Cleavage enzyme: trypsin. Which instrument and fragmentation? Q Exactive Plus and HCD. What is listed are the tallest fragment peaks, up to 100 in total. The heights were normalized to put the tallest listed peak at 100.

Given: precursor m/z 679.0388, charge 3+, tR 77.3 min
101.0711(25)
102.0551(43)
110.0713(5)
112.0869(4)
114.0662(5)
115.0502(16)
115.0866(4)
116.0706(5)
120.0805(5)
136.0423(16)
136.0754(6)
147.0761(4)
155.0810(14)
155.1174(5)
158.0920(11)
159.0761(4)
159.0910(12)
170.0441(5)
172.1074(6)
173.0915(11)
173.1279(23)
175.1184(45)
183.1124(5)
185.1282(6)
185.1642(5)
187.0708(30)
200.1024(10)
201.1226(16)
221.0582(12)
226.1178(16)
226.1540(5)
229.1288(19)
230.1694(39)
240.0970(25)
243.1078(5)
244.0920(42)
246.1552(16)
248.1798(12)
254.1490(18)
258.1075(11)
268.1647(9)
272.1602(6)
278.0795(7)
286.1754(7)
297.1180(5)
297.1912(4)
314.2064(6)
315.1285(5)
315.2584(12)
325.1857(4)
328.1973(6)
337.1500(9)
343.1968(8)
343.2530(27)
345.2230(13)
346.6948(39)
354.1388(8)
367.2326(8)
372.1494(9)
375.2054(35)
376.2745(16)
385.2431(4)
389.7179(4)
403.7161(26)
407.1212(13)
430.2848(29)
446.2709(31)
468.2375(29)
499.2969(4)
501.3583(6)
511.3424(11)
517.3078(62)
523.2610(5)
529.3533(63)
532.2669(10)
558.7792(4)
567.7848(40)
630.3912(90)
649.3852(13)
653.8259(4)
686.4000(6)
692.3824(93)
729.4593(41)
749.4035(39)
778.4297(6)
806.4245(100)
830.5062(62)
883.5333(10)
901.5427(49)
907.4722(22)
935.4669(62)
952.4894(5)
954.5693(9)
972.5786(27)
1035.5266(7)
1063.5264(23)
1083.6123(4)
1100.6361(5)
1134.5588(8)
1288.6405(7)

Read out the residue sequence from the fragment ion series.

The precursor is at m/z 679.0388, its charge is 3+, and its neutral mass is 2034.095 Da.

y ions, from the C-terminus, starting at water plus a proton (19.018):
y1 175.1184: +156.1006 = R
y2 246.1552: +71.0368 = A
y3 345.2230: +99.0678 = V
y4 446.2709: +101.0479 = T
y5 517.3078: +71.0369 = A
y6 630.3912: +113.0834 = L/I
y7 729.4593: +99.0681 = V
y8 830.5062: +101.0469 = T
y9 901.5427: +71.0365 = A
y10 972.5786: +71.0359 = A
y11 1100.6361: +128.0575 = Q
What is left from the last y ion to MH+: 934.47 = an unassigned stretch

The b ions, taken from the N-terminus, build up from a proton (1.007):
b1 343.2530: +342.2457 = L/I with the terminal +229.16
b2 430.2848: +87.0318 = S
b3 529.3533: +99.0685 = V
b4 692.3824: +163.0291 = M(+31.99)
b5 749.4035: +57.0211 = G
b6 806.4245: +57.0210 = G
b7 935.4669: +129.0424 = E
b8 1063.5264: +128.0595 = Q
b9 1134.5588: +71.0324 = A

Match: [TMT6plex]-ISVM[Dioxidation]GGEQAATVLATVAR, calculated mass 2034.098 Da. The mass differences alone cannot distinguish L from I.

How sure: 90%
Marked peaks: 101.07 (imm. Q), 102.06 (imm. E), 112.09 (imm. R-NH3), 115.05 (int GG), 155.08 (int AT-H2O), 158.09 (y1-NH3), 159.08 (int GE-CO), 172.11 (int QA-CO), 173.09 (int AT), 173.13 (int TV-CO), 175.12 (y1), 183.11 (int TV-H2O), 185.13 (int LA), 187.07 (int GE), 200.10 (int QA), 201.12 (int TV), 221.06 (int M[Dioxidation]G), 229.13 (y2-NH3), 230.17 (cleaved tag), 240.10 (int EQ-H2O), 244.09 (int GGE), 246.16 (y2), 254.15 (int ATV-H2O), 258.11 (int EQ), 268.16 (int LAT-H2O), 272.16 (int ATV), 278.08 (int M[Dioxidation]GG), 286.18 (int LAT), 297.12 (int GEQ-H2O), 314.21 (int TVL), 315.13 (int GEQ), 315.26 (a1), 328.20 (y3-NH3), 343.20 (int AATV), 343.25 (b1), 345.22 (y3), 372.15 (int GGEQ), 385.24 (int ATVL), 407.12 (int M[Dioxidation]GGE), 430.28 (b2), 446.27 (y4), 499.30 (y5-H2O), 501.36 (a3), 511.34 (b3-H2O), 517.31 (y5), 529.35 (b3), 630.39 (y6), 692.38 (b4), 729.46 (y7), 749.40 (b5), 778.43 (a6), 806.42 (b6), 830.51 (y8), 883.53 (y9-H2O), 901.54 (y9), 907.47 (a7), 935.47 (b7), 954.57 (y10-H2O), 972.58 (y10), 1035.53 (a8), 1063.53 (b8), 1083.61 (y11-NH3), 1100.64 (y11), 1134.56 (b9), 1288.64 (b11-H2O)